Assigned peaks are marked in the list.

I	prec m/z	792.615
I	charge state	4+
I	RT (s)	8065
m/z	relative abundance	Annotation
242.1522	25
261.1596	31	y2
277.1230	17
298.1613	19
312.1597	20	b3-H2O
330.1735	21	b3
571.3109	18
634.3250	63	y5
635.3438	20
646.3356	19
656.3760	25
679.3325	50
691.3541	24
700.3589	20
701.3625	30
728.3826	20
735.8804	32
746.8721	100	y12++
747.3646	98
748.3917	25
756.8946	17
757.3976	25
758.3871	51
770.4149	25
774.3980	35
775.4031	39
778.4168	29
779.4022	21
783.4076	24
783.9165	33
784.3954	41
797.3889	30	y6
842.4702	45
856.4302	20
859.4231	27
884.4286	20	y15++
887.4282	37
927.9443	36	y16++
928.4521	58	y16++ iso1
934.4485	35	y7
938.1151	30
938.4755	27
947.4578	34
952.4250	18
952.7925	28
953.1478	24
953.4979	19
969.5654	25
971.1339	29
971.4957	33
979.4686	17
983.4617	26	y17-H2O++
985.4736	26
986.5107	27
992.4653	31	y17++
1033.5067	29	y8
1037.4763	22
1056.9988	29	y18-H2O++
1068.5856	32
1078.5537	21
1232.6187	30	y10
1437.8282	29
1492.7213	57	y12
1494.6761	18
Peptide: ISEVFDC[Carbamidomethyl]WFESGSMPYAQVHYPFENK
Reliability: highly likely
Calculated monoisotopic mass: 3166.3841 Da | Matched intensity: 31% | Backbone bonds with an ion: 11 of 25 | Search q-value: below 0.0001

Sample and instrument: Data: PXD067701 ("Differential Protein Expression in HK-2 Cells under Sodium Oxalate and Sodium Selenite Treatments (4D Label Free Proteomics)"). Material from Homo sapiens was analysed. Recorded for this sample: strain: HK-2; material: cells. The peptides result from digestion with trypsin. Instrument = Q Exactive; fragmentation = HCD.